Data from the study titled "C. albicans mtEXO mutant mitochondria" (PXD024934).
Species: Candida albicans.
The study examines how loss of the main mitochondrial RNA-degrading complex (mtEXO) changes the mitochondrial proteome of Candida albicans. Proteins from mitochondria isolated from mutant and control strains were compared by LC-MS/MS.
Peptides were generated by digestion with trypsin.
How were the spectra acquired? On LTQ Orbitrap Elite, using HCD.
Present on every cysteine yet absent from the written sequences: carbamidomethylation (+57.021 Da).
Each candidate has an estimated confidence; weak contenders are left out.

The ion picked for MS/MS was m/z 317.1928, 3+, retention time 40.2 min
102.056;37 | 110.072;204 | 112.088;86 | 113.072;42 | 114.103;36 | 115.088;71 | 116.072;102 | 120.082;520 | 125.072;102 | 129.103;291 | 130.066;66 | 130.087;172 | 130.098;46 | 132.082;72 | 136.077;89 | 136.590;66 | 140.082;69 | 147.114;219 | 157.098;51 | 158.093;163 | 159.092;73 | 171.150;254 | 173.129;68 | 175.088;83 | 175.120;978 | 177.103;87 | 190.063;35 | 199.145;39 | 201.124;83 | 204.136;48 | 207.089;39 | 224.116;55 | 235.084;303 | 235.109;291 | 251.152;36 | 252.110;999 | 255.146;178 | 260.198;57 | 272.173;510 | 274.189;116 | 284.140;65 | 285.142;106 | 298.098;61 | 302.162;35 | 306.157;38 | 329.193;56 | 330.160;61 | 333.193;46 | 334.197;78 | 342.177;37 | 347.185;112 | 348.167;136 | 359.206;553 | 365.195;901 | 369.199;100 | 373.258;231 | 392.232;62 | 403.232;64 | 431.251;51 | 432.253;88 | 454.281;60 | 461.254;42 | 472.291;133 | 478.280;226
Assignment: NHLLLSPR (0.99)
Monoisotopic mass: 948.5505 Da | Mass error: +6.4 ppm | Matched intensity: 58% | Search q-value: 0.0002 | Source protein: Dolichyl-diphosphooligosaccharide--protein glycosyltransferase subunit 1 (OST1, A0A1D8PK87) | Residues: 315-322 | Taxon: Candida albicans | Order not fixed by the main ion series: N1-H2
Annotated peaks: b2 at 252.11 | y1 at 175.12 | b3 at 365.20 | y3 at 359.21 | y2 at 272.17 | b2-NH3 at 235.08 | b4 at 478.28 | immonium H at 110.07 | y2-NH3 at 255.15 | y1-NH3 at 158.09 | b3-NH3 at 348.17 | y4 at 472.29 | b3-H2O at 347.19 | immonium R-NH3 at 112.09 | int LS at 201.12 | int LS-CO at 173.13 | y2++ at 136.59 | y4-H2O at 454.28 | a2 at 224.12 | b4-NH3 at 461.25 | y3-NH3 at 342.18 | int HL at 251.15